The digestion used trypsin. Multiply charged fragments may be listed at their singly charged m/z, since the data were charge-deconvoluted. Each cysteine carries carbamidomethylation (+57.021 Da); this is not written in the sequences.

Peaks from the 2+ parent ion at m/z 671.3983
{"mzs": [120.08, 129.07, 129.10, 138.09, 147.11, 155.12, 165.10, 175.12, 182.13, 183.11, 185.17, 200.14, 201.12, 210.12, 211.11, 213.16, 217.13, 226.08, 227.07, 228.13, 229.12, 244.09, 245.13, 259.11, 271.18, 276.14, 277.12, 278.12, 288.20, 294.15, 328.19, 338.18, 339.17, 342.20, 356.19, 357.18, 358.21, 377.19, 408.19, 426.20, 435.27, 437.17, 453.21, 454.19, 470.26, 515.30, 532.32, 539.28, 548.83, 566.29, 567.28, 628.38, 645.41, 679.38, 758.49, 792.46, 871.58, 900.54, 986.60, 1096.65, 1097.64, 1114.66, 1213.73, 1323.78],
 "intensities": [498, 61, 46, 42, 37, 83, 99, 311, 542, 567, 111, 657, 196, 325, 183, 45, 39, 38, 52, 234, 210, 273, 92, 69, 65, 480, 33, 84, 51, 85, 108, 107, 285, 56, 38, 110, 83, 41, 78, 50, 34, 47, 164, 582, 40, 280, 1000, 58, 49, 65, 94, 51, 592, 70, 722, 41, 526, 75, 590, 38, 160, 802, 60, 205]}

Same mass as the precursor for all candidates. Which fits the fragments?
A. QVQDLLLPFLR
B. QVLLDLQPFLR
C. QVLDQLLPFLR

It's A: QVQDLLLPFLR.

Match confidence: very high, 99%
Identified fragments: 120.08 immonium F, 175.12 y1, 200.14 a2, 201.12 internal DL-CO, 210.12 b2-H2O, 211.11 b2-NH3, 217.13 internal PF-CO, 228.13 b2, 229.12 internal DL, 244.09 internal QD, 245.13 internal PF, 271.18 y2-NH3, 288.20 y2, 338.18 b3-H2O, 339.17 b3-NH3, 342.20 internal DLL, 356.19 b3, 357.18 internal QDL, 358.21 internal LPF, 435.27 y3, 453.21 b4-H2O, 454.19 b4-NH3, 470.26 internal QDLL, 515.30 y4-NH3, 532.32 y4, 548.83 y9-H2O++, 566.29 b5-H2O, 567.28 b5-NH3, 628.38 y5-NH3, 645.41 y5, 679.38 b6-H2O, 758.49 y6, 792.46 b7-H2O, 871.58 y7, 986.60 y8, 1096.65 y9-H2O, 1097.64 y9-NH3, 1114.66 y9, 1213.73 y10